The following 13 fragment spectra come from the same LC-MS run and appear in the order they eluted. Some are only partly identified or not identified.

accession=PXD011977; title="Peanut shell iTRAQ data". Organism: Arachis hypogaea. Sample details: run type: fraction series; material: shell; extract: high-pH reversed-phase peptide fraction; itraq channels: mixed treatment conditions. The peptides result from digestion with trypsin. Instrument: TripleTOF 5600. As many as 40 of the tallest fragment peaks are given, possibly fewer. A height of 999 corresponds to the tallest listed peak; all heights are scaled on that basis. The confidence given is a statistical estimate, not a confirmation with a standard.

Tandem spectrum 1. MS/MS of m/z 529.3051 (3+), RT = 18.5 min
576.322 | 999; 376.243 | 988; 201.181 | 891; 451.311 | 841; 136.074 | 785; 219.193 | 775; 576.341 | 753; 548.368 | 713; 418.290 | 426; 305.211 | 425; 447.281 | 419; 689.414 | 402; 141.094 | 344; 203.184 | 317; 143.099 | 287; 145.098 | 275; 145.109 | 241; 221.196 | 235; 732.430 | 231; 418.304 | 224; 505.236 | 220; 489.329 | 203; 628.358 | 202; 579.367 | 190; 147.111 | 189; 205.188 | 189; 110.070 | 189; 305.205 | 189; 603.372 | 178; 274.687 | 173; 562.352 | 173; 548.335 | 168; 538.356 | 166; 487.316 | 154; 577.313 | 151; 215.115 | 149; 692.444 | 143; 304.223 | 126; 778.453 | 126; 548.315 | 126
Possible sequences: {"(itraq8)-AAEIFSN(deam)PK(itraq8)": "80%", "(itraq8)-AAEIFSNPK(itraq8) isolated at M+1": "10%"}
Measured neutral mass: 1584.893 Da
Annotation for the leading candidate: y(1) +K(itraq8) at 451.311, y(2) +P at 548.368, y(2)²⁺ at 274.687, b(1) +(itraq8)-A at 376.243, b(2) +A at 447.281, b(3) +E at 576.322, b(4) +I at 689.414, y(4)-H2O at 732.430, a(3) at 548.335, tag ion at 305.211

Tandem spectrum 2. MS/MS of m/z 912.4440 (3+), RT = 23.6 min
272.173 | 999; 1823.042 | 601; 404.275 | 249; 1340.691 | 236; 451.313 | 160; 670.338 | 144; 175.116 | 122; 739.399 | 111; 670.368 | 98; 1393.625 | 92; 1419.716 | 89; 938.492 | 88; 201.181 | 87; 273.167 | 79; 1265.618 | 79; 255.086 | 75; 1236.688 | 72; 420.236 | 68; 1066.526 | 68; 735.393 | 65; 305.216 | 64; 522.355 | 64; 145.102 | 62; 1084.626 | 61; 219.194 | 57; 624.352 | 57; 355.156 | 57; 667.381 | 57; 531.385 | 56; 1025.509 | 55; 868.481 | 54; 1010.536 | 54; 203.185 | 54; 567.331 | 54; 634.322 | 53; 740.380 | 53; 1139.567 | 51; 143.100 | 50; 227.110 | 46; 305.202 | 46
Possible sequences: {"(itraq8)-SSAASMADIEDVDEN(deam)DLSEK(itraq8)": "40%", "(itraq8)-SSAASMADIEDVDENDLSEK(itraq8) isolated at M+1": "10%", "(itraq8)-RC(cam)GGGDESWGSGMSADGSILK(itraq8)": "5%", "other": "45%"}
Measured neutral mass: 2734.310 Da
Annotation for the leading candidate: y(1) +K(itraq8) at 451.313, y(3) +SE at 667.381, y(6) +N(deam)DL at 1010.536, y(7) +E at 1139.567

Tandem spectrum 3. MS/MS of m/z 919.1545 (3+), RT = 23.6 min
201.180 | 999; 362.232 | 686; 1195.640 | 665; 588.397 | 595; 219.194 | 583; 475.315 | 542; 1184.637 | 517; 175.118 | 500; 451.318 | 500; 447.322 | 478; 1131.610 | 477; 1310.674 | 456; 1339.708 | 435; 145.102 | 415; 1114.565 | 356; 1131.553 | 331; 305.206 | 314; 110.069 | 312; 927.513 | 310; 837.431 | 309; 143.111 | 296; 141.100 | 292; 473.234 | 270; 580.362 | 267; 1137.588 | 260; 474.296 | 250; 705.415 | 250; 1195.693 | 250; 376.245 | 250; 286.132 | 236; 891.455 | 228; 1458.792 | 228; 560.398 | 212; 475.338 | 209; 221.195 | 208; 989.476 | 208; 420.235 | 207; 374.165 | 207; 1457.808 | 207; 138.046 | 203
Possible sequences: {"(itraq8)-GLLHSDQELFK(itraq8)GNNSESDR isolated at M+1": "80%", "other": "20%"}
Measured neutral mass: 2754.442 Da (M+1 peak)
Annotation: y(1) +R at 175.118, b(1) +(itraq8)-G at 362.232, b(2) +L at 475.315, b(3) +L at 588.397, b(6) +HSD at 927.513, y(17)-H2O²⁺ at 1131.553, a(2) at 447.322, a(3) at 560.398, imm. H at 110.069

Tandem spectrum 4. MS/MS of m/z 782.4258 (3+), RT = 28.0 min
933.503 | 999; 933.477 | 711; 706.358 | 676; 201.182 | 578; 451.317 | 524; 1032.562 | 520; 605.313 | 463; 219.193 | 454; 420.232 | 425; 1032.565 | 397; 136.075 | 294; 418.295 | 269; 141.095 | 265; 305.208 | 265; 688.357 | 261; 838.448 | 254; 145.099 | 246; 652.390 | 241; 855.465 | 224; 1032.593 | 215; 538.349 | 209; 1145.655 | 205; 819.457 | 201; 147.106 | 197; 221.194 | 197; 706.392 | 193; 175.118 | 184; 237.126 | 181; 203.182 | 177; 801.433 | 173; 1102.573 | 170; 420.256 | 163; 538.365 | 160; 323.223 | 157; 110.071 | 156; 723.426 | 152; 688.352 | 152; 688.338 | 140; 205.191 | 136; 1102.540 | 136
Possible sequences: {"(itraq8)-NGQTLNVLVTYDANSK(itraq8)": "75%", "other": "25%"}
Measured neutral mass: 2344.256 Da
Annotation: y(1) +K(itraq8) at 451.317, y(2) +S at 538.349, y(3) +N at 652.390, y(4) +A at 723.426, y(5) +D at 838.448, y(7) +TY at 1102.573, y(4)-NH3 at 706.392, b(4)-NH3 at 688.357, b(5)-NH3 at 801.433, imm. Y at 136.075

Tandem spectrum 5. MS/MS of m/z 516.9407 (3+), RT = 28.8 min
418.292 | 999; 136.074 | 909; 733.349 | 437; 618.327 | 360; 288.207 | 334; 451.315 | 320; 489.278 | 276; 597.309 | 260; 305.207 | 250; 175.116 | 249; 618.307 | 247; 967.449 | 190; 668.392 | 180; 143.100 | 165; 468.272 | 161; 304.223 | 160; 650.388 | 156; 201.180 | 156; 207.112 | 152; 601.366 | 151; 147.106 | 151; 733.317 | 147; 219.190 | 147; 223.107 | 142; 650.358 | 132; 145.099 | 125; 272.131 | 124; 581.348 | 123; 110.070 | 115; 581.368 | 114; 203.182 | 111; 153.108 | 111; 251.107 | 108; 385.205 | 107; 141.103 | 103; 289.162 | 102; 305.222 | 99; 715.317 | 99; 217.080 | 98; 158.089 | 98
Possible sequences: {"(itraq8)-LYSFDESLNR isolated at M+1": "99%"}
Calculated monoisotopic mass: 1546.7934 Da
Bond coverage: 7 of 9
Measured neutral mass: 1547.800 Da (M+1 peak)
Annotation: y(2) +NR at 289.162, y(4) +SL at 489.278, y(5) +E at 618.327, y(6) +D at 733.349, y(8) +SF at 967.449, b(1) +(itraq8)-L at 418.292, b(3) +YS at 668.392, b(3)-H2O at 650.388, internal ES at 217.080, imm. Y at 136.074

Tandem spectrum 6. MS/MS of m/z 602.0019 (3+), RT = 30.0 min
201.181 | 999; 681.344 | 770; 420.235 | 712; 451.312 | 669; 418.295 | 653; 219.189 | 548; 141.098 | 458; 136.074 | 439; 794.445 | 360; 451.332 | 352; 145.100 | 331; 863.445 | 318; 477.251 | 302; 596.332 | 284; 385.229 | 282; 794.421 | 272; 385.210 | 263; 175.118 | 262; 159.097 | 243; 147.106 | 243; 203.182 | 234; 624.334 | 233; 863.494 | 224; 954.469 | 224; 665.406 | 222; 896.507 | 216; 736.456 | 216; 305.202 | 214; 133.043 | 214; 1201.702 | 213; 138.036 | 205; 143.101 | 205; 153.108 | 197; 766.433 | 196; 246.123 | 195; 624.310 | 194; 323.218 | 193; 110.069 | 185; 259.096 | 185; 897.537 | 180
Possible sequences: {"(itraq8)-DGFGLC(cam)LADVK(itraq8) isolated at M+1": "99%"}
Calculated monoisotopic mass: 1801.9858 Da
Bond coverage: 8 of 10
Measured neutral mass: 1802.984 Da (M+1 peak)
Annotation: y(1) +K(itraq8) at 451.312, y(3) +DV at 665.406, y(4) +A at 736.456, b(1) +(itraq8)-D at 420.235, b(3) +GF at 624.334, b(4) +G at 681.344, b(5) +L at 794.445, b(6) +C(cam) at 954.469, a(3) at 596.332, a(5) at 766.433, imm. C(cam) at 133.043

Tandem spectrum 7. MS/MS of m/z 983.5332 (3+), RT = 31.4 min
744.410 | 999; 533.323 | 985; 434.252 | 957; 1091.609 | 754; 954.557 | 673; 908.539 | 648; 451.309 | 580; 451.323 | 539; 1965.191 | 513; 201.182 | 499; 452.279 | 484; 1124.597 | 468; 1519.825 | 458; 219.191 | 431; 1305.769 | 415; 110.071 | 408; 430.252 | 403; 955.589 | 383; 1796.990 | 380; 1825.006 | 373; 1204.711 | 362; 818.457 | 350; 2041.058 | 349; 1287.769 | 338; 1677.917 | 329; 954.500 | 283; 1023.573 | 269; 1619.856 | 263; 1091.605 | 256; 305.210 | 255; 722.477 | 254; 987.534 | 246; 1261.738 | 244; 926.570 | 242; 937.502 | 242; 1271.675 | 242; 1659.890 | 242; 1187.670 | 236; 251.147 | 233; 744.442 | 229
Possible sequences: {"(itraq8)-EVPNPIHLTVDTGFTN(deam)GEGTIK(itraq8)": "99%"}
Calculated monoisotopic mass: 2947.5752 Da
Bond coverage: 14 of 21
Taxon: Arachis hypogaea
Measured neutral mass: 2947.578 Da
Annotation: y(1) +K(itraq8) at 451.323, y(4) +GTI at 722.477, y(6) +GE at 908.539, y(7) +N(deam) at 1023.573, y(8) +T at 1124.597, y(9) +F at 1271.675, b(1) +(itraq8)-E at 434.252, b(2) +V at 533.323, b(4) +PN at 744.410, b(6) +PI at 954.557, b(7) +H at 1091.609, b(8) +L at 1204.711, b(9) +T at 1305.769, b(11) +VD at 1519.825, b(13) +TG at 1677.917, b(14) +F at 1825.006, b(16) +TN(deam) at 2041.058, b(8)-NH3 at 1187.670, b(13)-H2O at 1659.890, b(15)-H2O²⁺ at 954.500, a(14) at 1796.990, imm. H at 110.071

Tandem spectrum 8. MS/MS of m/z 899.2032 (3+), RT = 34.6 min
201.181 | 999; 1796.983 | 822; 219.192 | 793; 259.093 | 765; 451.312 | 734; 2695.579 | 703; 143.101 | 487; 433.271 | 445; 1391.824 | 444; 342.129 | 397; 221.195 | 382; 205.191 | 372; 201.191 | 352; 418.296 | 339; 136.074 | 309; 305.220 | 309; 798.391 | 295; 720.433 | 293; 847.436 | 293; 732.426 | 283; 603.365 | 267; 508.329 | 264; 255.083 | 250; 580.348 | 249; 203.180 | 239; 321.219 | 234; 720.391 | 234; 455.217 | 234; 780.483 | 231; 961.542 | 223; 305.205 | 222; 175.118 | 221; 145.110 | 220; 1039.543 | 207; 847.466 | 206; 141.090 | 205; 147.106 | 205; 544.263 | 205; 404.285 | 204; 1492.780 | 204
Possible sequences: {"(itraq8)-QGLEN(deam)LK(itraq8)PELLASIEK(itraq8)": "60%", "(itraq8)-QGLENLK(itraq8)PELLASIEK(itraq8) isolated at M+1": "10%", "other": "30%"}
Measured neutral mass: 2694.588 Da
Annotation for the leading candidate: y(1) +K(itraq8) at 451.312, y(2) +E at 580.348, y(4) +SI at 780.483, b(1) +(itraq8)-Q at 433.271, b(3) +GL at 603.365, b(4) +E at 732.426, b(5) +N(deam) at 847.436, precursor at 2695.579

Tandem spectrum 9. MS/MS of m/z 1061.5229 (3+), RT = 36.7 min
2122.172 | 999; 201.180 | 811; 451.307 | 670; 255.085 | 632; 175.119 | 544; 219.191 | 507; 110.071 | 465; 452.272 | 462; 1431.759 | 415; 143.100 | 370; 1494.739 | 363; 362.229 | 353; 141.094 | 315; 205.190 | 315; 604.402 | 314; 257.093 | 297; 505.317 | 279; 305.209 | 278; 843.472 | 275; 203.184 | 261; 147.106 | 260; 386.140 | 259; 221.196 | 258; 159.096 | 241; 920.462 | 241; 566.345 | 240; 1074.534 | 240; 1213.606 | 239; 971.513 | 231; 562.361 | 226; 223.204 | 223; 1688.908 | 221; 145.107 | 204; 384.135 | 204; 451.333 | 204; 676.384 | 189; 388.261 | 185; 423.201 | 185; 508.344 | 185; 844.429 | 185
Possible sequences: {"(itraq8)-TVVMQSSIDGHIDPAGWSEWDDK(itraq8) isolated at M+1": "25%", "(itraq8)-GVTFFDTSDLYGDNHDNEIMVGK(itraq8)": "5%", "other": "70%"}
Measured neutral mass: 3181.547 Da (M+1 peak)
Annotation for the leading candidate: y(2) +DK(itraq8) at 566.345, y(10) at 1494.739, b(3) +(itraq8)-TVV at 604.402, b(13)²⁺ at 844.429, imm. H at 110.071

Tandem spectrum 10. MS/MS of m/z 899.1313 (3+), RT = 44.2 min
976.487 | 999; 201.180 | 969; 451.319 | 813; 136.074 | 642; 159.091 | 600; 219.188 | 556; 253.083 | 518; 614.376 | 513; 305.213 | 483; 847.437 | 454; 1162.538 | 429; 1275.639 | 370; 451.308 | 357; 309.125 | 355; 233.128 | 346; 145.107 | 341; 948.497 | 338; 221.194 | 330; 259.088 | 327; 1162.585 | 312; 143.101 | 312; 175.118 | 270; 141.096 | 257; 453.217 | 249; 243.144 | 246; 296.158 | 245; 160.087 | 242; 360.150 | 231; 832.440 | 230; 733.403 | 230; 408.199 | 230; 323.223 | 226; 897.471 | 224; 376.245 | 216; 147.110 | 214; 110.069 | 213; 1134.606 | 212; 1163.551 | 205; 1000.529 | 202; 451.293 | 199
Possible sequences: {"(itraq8)-IDEANEWIYSGIN(deam)N(deam)GVYK(itraq8)": "50%", "(itraq8)-IDEANEWIYSGINN(deam)GVYK(itraq8) isolated at M+1": "25%", "other": "25%"}
Measured neutral mass: 2694.372 Da
Annotation for the leading candidate: y(1) +K(itraq8) at 451.319, y(2) +Y at 614.376, y(6) at 1000.529, b(4) at 733.403, b(5) +N at 847.437, b(6) +E at 976.487, b(7) +W at 1162.585, b(8) +I at 1275.639, a(6) at 948.497, imm. Y at 136.074, imm. W at 159.091, tag ion at 305.213

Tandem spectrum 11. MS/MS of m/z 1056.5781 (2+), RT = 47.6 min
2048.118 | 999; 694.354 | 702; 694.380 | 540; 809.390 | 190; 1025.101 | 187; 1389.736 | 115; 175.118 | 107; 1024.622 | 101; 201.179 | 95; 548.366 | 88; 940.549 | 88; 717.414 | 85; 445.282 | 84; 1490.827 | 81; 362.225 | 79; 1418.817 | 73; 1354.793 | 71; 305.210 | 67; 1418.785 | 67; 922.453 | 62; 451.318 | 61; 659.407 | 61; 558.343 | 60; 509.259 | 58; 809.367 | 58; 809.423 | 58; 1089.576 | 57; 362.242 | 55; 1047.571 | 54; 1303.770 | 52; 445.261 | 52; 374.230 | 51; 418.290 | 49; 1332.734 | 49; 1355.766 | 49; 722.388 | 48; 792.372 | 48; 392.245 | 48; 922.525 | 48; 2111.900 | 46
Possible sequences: {"(itraq8)-GM(ox)LTGPVTILN(deam)WSFVR": "65%", "other": "35%"}
Measured neutral mass: 2111.142 Da
Annotation: y(1) +R at 175.118, y(5) at 694.380, y(6) +N(deam) at 809.390, y(11) at 1332.734, y(12) +G at 1389.736, y(13) +T at 1490.827, b(10) at 1303.770, b(11) +N(deam) at 1418.785, y(6)-NH3 at 792.372, b(4)-CH4SO at 659.407, b(11)-CH4SO at 1354.793, precursor-H2O²⁺ at 1047.571

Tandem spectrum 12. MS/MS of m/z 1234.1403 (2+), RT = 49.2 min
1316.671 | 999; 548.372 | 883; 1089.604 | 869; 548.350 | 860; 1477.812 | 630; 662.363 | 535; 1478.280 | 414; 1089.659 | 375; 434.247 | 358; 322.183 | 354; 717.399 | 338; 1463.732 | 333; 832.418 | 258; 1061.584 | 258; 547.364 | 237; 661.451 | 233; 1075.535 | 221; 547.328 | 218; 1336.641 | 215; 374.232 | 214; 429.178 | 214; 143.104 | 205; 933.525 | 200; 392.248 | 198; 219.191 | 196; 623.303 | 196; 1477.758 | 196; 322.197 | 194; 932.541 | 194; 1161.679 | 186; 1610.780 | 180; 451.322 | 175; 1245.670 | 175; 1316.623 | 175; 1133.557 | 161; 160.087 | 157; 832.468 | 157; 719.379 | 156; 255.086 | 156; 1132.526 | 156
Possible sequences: {"(itraq8)-ELN(deam)GILSVC(cam)DEPLVSVDFR": "85%", "other": "15%"}
Calculated monoisotopic mass: 2466.2619 Da
Bond coverage: 8 of 18
Taxon: Arachis hypogaea
Measured neutral mass: 2466.266 Da
Annotation: y(2) +FR at 322.183, y(5) +SVD at 623.303, y(11) at 1336.641, b(1) +(itraq8)-E at 434.247, b(2) +L at 547.328, b(3) +N(deam) at 662.363, b(4) +G at 719.379, b(5) +I at 832.468

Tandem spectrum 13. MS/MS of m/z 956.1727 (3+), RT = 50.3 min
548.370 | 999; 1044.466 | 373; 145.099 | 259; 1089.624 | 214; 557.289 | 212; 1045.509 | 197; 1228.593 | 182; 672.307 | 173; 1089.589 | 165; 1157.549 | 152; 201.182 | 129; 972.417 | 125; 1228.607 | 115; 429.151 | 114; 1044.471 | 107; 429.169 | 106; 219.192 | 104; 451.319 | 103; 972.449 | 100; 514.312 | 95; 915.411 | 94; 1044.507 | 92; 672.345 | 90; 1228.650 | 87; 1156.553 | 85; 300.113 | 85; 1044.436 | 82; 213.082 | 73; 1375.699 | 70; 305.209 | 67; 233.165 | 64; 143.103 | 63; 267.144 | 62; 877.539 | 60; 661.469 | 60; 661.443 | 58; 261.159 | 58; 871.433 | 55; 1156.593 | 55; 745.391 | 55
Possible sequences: {"(itraq8)-PIDNGADGIAFFIAAPDSEIPK(itraq8)": "80%", "other": "20%"}
Measured neutral mass: 2865.496 Da
Annotation: y(1) +K(itraq8) at 451.319, y(2) +P at 548.370, y(3) +I at 661.443, y(5) +SE at 877.539, y(7) +PD at 1089.624, b(8) at 1044.507, b(10) +IA at 1228.650, b(11) +F at 1375.699